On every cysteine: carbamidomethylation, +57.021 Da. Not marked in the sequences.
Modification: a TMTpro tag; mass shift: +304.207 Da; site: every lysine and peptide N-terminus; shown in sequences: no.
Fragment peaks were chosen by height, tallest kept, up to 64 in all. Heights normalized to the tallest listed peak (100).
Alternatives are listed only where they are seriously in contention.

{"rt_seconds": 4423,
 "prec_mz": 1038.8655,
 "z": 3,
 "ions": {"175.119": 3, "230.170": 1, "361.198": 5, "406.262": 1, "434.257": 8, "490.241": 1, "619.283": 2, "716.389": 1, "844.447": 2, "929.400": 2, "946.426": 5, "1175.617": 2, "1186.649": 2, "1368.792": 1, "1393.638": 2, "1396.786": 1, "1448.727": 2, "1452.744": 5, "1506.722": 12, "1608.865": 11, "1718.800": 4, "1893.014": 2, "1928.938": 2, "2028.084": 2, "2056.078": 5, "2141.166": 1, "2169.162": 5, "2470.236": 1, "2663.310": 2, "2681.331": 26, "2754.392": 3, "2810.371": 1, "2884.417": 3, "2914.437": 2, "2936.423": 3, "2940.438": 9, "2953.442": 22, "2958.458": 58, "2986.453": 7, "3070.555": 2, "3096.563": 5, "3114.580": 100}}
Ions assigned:
175.119	y1
361.198	y2
490.241	y3
619.283	y4
946.426	y7
1393.638	y12
1506.722	y13
1718.800	y15
1928.938	y17
2470.236	y22
2681.331	y24
434.257	b1
716.389	b4
844.447	b5
1186.649	b8
1396.786	b10
1608.865	b12
1893.014	b16
2056.078	b17
2169.162	b18
2754.392	b23
929.400	y7-NH3
2663.310	y24-H2O
1175.617	b20-NH3++
406.262	a1
1368.792	a10
2028.084	a17
2141.166	a18
3114.580	parent
Leading candidate: EPNAQVSRPIPDIGGGYIPTEEEWR [0.99]
Mods: only the fixed ones
Monoisotopic mass: 3113.5743 Da
Precursor error: +0.1 ppm
Matched intensity: 64%
Organism: Rattus norvegicus
Order not shown by the fragments: P2-N3, V6-R8, P9-I10, P11-D12, P19-E21

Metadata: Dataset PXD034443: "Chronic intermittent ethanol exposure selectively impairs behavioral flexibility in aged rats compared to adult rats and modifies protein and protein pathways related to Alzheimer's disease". The sample originates from Rattus norvegicus. Sample conditions: material: hippocampus; time: young adult (8 weeks old at start); tmt mix: ethanol gavage and water gavage rats; fraction: 15. The digest was prepared with trypsin. Note that the instrument was Q Exactive HF.